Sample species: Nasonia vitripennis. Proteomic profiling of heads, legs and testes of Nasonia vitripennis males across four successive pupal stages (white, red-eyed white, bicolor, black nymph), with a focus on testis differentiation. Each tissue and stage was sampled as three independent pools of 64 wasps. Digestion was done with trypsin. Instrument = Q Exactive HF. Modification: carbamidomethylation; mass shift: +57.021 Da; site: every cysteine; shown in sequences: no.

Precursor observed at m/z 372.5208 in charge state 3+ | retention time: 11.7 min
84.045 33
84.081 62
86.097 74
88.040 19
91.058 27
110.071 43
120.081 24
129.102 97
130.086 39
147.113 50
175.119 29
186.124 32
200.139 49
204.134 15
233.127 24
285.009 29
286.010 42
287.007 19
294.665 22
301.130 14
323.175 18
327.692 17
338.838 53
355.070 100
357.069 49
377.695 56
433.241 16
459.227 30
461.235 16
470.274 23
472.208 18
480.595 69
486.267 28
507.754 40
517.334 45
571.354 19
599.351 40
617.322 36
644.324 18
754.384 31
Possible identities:
- TPYHGVEQGK, probability 99%
Molecular formula: C49H74N14O16
Calculated monoisotopic mass: 1114.5407 Da
Precursor error: -0.1 ppm
Share of listed intensity explained: 43%
Bonds covered: 7 of 9
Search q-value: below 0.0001
Measured neutral mass: 1114.541 Da
Fragment assignments:
m/z 147.113: y1+
m/z 204.134: y2+
m/z 461.235: y4+
m/z 617.322: y6+
m/z 754.384: y7+
m/z 377.695: y7++
m/z 459.227: y8++
m/z 507.754: y9++
m/z 338.838: y9+++
m/z 129.102: y1-H2O+
m/z 130.086: y1-NH3+
m/z 186.124: y2-H2O+
m/z 84.045: immonium E-H2O
m/z 84.081: immonium K-NH3
m/z 110.071: immonium H